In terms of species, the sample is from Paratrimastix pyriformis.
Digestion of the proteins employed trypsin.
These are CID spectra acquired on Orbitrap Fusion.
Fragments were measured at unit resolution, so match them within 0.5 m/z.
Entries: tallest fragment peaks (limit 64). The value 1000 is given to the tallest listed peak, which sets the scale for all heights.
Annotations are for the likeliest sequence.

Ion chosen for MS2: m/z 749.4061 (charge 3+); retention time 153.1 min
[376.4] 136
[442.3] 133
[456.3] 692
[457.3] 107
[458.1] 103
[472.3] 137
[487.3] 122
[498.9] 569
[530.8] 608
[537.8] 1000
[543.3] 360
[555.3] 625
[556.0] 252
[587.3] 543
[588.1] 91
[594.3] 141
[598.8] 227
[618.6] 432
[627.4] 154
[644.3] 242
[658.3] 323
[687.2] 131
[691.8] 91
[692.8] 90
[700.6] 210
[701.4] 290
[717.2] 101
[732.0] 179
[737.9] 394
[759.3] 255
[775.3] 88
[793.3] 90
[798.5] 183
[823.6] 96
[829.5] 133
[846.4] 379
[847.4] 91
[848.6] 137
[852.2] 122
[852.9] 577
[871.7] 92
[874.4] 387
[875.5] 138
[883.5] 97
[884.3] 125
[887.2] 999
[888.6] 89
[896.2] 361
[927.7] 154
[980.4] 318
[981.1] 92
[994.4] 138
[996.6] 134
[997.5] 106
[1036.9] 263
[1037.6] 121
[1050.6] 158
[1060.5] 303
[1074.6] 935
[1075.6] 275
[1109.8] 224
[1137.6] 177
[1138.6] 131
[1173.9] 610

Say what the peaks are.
[(456.3, "y4"), (457.3, "y4 iso1"), (472.3, "b2"), (543.3, "y5"), (618.6, "b9-H2O(2+)"), (627.4, "b9(2+)"), (644.3, "y6"), (658.3, "b3"), (701.4, "b10(2+)"), (759.3, "y7"), (846.4, "y8"), (847.4, "y8 iso1"), (852.9, "b13(2+)"), (883.5, "b5"), (896.2, "b14(2+)"), (980.4, "b16(2+)"), (996.6, "b6"), (997.5, "b6 iso1"), (1137.6, "y11"), (1138.6, "y11 iso1")]

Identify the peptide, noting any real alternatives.
  [TMT6plex]-EIWPQLISGFSDTSPALR 0.99

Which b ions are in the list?
b2, b3, b5, b6, b9, b10, b13, b14 and b16.

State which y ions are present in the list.
y4, y5, y6, y7, y8 and y11.

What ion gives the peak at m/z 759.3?
The ion y7 accounts for m/z 759.3: the last 7 residues (DTSPALR), charge 1+.

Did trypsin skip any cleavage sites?
There are none.